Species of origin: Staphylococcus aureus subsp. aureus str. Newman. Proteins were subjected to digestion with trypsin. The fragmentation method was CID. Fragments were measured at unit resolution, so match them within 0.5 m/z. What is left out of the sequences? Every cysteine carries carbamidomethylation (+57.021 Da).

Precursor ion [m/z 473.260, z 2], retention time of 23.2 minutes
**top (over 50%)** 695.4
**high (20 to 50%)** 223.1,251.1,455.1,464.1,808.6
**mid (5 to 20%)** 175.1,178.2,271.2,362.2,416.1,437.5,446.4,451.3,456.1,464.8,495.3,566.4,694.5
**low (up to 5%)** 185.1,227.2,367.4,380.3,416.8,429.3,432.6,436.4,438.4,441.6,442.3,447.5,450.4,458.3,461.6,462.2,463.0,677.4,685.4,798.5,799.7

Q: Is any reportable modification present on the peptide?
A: Yes, the following: a heavy SILAC label on R8.

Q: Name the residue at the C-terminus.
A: Arginine (R).

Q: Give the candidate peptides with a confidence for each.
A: HIEAPVNR(+10.01) (confidence 0.99)

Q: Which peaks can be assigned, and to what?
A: [(185.1, "y1"), (223.1, "a2"), (251.1, "b2"), (362.2, "b3-18"), (451.3, "b4"), (464.1, "prec-18(2+)"), (495.3, "y4"), (566.4, "y5"), (677.4, "y6-18"), (695.4, "y6"), (808.6, "y7")]

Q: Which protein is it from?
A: 2-dehydropantoate 2-reductase (apbA, A0A0H3KAD7), residues 287 to 294.

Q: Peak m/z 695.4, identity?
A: The ion y6 gives the peak at m/z 695.4; it corresponds to the last 6 residues (EAPVNR), charge 1+.